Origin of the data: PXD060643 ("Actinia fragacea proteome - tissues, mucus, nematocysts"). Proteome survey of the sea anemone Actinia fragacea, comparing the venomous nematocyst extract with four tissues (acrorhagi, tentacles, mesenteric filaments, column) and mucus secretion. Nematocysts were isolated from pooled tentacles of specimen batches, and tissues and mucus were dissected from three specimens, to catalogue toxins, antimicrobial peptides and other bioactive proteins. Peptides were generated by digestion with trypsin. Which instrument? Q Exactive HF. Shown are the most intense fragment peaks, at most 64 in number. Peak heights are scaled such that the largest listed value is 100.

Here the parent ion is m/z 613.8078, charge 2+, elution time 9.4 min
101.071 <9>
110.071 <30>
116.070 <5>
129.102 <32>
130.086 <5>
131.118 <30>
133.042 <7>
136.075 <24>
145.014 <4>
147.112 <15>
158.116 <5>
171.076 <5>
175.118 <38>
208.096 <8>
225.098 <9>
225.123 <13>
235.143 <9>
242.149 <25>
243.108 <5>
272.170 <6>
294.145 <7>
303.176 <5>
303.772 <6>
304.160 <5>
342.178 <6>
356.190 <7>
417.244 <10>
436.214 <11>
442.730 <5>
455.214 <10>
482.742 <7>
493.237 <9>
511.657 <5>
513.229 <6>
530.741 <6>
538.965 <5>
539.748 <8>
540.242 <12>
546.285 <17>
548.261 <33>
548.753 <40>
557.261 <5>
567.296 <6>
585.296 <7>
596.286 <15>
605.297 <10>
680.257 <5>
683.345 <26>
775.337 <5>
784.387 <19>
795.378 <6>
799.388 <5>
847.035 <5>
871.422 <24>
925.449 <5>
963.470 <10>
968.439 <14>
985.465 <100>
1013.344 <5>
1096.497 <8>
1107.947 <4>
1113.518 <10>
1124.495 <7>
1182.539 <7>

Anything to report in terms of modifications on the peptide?
No, nothing to report.

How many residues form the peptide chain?
10 amino acid residues.

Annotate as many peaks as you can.
| m/z | ion |
|---|---|
| 175.118 | y1 |
| 304.160 | y2 |
| 417.244 | y3 |
| 546.285 | y4 |
| 683.345 | y5 |
| 342.178 | y5++ |
| 784.387 | y6 |
| 871.422 | y7 |
| 436.214 | y7++ |
| 985.465 | y8 |
| 493.237 | y8++ |
| 1113.518 | y9 |
| 557.261 | y9++ |
| 242.149 | b2 |
| 356.190 | b3 |
| 968.439 | y8-NH3 |
| 1096.497 | y9-NH3 |
| 548.261 | y9-H2O++ |
| 548.753 | y9-NH3++ |
| 225.123 | b2-NH3 |
| 605.297 | precursor-NH3++ |
| 243.108 | int(QN) |
| 101.071 | imm. Q |
| 110.071 | imm. H |

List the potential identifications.
IQNSTHELER
ID confidence: 99%

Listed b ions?
b2 and b3.

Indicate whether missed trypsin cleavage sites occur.
None were missed.

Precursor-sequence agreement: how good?
The calculated m/z comes out at 613.8098, for an error of -3.3 ppm.